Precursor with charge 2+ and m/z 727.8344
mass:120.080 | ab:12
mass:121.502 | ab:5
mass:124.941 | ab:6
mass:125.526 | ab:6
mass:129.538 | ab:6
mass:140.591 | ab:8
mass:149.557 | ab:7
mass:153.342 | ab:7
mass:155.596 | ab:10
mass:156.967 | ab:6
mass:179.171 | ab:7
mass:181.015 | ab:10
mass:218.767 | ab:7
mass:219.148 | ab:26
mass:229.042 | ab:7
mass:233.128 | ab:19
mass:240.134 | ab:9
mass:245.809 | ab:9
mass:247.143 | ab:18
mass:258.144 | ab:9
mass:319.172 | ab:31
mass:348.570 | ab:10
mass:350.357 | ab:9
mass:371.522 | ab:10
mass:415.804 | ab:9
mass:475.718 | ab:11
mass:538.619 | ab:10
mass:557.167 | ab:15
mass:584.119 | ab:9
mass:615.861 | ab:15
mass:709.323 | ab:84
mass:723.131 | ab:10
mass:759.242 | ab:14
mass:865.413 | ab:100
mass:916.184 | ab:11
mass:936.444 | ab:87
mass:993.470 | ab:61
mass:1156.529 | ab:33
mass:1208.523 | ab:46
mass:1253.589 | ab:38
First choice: GGSPYGAGVFAGDGSR (0.90)
Modified residues: none | Elemental formula: C62H91N19O22 | Share of listed intensity explained: 61% | Backbone bonds with an ion: 7 of 15 | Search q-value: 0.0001 | Neutral mass: 1453.654 Da | Stretches of unproven order: G1-S3, G8-V9, F10-D13, G14-R16
What each peak is: immonium F (120.080); VF-CO internal (219.148); VF internal (247.143); y3 (319.172); y7 (709.323); y9 (865.413); y10 (936.444); y11 (993.470); y12 (1156.529); y13 (1253.589)

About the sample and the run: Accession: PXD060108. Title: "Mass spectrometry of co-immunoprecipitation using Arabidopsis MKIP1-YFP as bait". This one is from Arabidopsis thaliana. Sample details: strain: Col-0; extract: anti-YFP co-immunoprecipitate. Protein cleavage by trypsin. The data come from Q Exactive. The peak lists were processed by MaxQuant, which moves fragments of known charge to their 1+ m/z.